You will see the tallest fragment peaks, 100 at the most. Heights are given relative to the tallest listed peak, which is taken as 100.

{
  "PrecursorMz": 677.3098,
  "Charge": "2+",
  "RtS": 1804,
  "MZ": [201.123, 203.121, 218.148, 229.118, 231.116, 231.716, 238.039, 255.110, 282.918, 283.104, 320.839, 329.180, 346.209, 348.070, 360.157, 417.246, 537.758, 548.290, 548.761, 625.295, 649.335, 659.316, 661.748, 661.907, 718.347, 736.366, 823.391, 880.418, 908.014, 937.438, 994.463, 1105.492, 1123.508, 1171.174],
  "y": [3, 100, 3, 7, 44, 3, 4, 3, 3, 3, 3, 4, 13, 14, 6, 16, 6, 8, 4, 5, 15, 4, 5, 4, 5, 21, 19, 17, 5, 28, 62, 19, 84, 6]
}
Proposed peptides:
#1 MVEGGGSSTMAQAK (secure, 99%)
Monoisotopic mass: 1352.6064 Da | Precursor mass error: -1.0 ppm | Matched intensity: 87% | Organism: Homo sapiens | Observed mass: 1352.605 Da
Peak identities: y2-NH3 = 201.123; a2 = 203.121; y2 = 218.148; int VE = 229.118; b2 = 231.116; y3-NH3 = 329.180; y3 = 346.209; b3 = 360.157; y4 = 417.246; y5 = 548.290; y6 = 649.335; y7-H2O = 718.347; y7 = 736.366; y8 = 823.391; y9 = 880.418; y10 = 937.438; y11 = 994.463; y12-H2O = 1105.492; y12 = 1123.508

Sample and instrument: The specimen is from Homo sapiens. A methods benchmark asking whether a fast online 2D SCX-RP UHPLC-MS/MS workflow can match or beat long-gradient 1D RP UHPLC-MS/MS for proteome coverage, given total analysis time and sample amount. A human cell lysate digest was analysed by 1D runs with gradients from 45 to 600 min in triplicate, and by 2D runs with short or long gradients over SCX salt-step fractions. The sample: material: cell lysate tryptic digest; method: 1D RP UHPLC-MS/MS, 600 min gradient. Peptides were fragmented with HCD.